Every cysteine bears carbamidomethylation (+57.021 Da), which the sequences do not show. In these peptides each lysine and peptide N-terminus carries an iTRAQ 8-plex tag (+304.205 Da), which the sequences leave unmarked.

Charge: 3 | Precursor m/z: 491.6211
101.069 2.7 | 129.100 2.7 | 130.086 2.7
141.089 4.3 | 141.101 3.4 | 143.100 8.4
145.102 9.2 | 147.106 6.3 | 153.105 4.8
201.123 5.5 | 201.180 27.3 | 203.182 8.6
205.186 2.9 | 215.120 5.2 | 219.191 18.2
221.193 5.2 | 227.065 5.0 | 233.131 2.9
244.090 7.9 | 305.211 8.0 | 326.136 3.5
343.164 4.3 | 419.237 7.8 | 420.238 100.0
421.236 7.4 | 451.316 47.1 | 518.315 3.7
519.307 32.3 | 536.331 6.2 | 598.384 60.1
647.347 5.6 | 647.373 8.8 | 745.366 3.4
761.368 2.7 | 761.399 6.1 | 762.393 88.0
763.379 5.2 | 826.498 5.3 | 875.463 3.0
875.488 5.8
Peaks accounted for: 101.069 -> Imm-Q | 244.090 -> int(QD) | 305.211 -> whole tag | 420.238 -> b1 | 451.316 -> y1 | 518.315 -> y6-H2O 2+ | 519.307 -> b2 | 598.384 -> y2 | 647.373 -> b3 | 745.366 -> b4-NH3 | 762.393 -> b4 | 826.498 -> y4 | 875.488 -> b5
Leading candidate: DVQDIFK 99%
Intensity explained: 68%
Bonds covered: 6 of 6
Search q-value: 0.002
Protein: Helicase ATP-binding domain-containing protein (Ahy_B06g085559, A0A444YUY3)
Residues: 289-295
Species: Arachis hypogaea
Measured neutral mass: 1471.841 Da
Order not shown by the fragments: none

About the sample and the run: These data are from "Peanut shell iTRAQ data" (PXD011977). The sample under study is from Arachis hypogaea. Conditions of this sample: run type: fraction series; material: shell; extract: high-pH reversed-phase peptide fraction; itraq channels: mixed treatment conditions. Protease for the digest: trypsin. These spectra were measured on TripleTOF 5600.